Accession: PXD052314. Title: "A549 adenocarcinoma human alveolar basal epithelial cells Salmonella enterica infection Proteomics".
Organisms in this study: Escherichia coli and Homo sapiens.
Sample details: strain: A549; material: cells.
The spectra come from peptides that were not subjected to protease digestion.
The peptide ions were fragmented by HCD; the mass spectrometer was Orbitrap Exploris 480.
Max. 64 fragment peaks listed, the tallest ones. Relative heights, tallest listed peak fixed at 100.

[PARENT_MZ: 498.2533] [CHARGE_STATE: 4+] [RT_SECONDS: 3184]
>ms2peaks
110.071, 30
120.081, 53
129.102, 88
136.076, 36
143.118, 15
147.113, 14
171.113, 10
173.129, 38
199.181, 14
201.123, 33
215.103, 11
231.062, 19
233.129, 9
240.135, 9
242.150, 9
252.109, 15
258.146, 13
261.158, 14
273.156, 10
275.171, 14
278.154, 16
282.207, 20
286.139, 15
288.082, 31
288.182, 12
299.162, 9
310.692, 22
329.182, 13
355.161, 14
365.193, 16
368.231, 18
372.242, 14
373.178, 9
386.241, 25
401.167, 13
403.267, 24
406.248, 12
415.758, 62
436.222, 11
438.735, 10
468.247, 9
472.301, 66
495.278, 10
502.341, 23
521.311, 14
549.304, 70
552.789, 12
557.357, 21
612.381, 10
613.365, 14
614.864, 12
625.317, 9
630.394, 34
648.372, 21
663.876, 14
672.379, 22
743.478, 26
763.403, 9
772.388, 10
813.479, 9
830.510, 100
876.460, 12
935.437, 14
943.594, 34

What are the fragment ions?
imm(H) = 110.071, imm(F) = 120.081, imm(Y) = 136.076, y2 = 278.154, b3 = 365.193, y3 = 406.248, y7^2 = 438.735, y8^2 = 495.278, y9^2 = 552.789, b5 = 625.317, b6 = 772.388, y7 = 876.460

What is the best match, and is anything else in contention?
  LNHPYFNDLDNQIKKM, 0.99
Further peaks fit a co-eluting peptide: GSKIYVDDGLISLQVKQK, 4+, precursor 498.53. Ions: y1 = 147.113, b3 = 273.156, y2 = 275.171, b4 = 386.241, y3 = 403.267, b5 = 549.304, y5 = 630.394, b6 = 648.372, y6 = 743.478, b7 = 763.403, y7 = 830.510, y8 = 943.594